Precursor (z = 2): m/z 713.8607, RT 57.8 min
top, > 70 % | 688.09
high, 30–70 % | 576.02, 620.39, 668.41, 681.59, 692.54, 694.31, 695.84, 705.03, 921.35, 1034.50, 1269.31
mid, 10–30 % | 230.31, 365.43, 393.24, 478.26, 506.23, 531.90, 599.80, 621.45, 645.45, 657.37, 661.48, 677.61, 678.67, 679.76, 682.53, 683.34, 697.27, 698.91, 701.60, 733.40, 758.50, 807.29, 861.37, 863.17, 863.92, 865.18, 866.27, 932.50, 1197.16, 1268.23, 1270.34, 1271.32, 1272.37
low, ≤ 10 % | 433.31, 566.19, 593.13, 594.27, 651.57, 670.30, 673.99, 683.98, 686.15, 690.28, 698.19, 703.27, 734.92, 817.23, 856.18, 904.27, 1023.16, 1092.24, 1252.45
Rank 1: (+229.16)-YLNIQAC(+57.02)C(+57.02)R - 99%
Monoisotopic mass: 1425.7060 Da | Explained intensity: 30% | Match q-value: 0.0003 | Organism: Homo sapiens | Measured neutral mass: 1425.707 Da | Residues the ladder does not order: none
Fragment matches:
393.24  b1
478.26  a2
506.23  b2
566.19  y4
620.39  b3
621.45  b3 isotope
694.31  y5
705.03  precursor-18^2
733.40  b4
807.29  y6
861.37  b5
921.35  y7
932.50  b6
1034.50  y8
1252.45  b8

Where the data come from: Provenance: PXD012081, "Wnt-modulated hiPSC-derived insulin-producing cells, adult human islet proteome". Organism of origin: Homo sapiens. Cells and islets lysed, FASP digestion, TMT 11-plex labelling, offline basic pH reversed-phase fractionation into 12 fractions; nanoLC (Accucore C18, 2.5 h gradient) on Orbitrap Fusion with multi-notch SPS-MS3 quantification. Conditions of this sample: run type: fraction series; material: hiPSC-derived pancreatic endocrine cells and adult pancreatic islets (mixed in TMT pool); extract: basic pH reversed-phase peptide fraction. The digestion used trypsin. Spectra were acquired by CID fragmentation; the instrument was Orbitrap Fusion. MS2 resolution: low (0.5 m/z tolerance).